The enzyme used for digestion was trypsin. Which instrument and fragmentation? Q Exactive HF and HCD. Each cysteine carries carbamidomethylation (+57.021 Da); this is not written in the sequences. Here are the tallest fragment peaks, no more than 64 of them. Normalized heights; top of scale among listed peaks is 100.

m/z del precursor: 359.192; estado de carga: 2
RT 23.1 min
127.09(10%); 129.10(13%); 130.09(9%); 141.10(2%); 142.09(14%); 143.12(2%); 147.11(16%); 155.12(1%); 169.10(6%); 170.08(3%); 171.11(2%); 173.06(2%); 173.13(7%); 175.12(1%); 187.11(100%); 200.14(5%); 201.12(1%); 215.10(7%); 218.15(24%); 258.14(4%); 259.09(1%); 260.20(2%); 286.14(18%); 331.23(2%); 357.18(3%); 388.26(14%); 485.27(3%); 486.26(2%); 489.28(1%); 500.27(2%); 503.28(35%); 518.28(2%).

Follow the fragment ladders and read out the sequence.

The 2+ precursor at m/z 359.192 corresponds to a neutral mass of 716.369 Da.

y ladder, starting at 19.018 for water plus a proton, read from the C-terminus:
y1 147.11: +128.09 = K
y2 218.15: +71.04 = A
y3 331.23: +113.08 = L/I
y4 388.26: +57.03 = G
y5 503.28: +115.02 = D
Last y -> MH+ (whole peptide): 214.10 = a mass that would fit D + V

The steps fix <214.10>DGLAK, where a mass stands for residues that they leave open. Each L may be isoleucine.

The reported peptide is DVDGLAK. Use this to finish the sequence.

214.10: DV, 214.095 by calculation
The whole peptide comes to 716.370 Da, against 716.369 measured.

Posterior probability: 0.99
Identified fragments: 129.10 y1-H2O | 130.09 y1-NH3 | 143.12 int. GL-CO | 147.11 y1 | 171.11 int. GL | 173.06 int. DG | 187.11 a2 | 200.14 y2-H2O | 201.12 y2-NH3 | 215.10 b2 | 218.15 y2 | 286.14 int. DGL | 331.23 y3 | 357.18 int. DGLA | 388.26 y4 | 485.27 y5-H2O | 486.26 y5-NH3 | 503.28 y5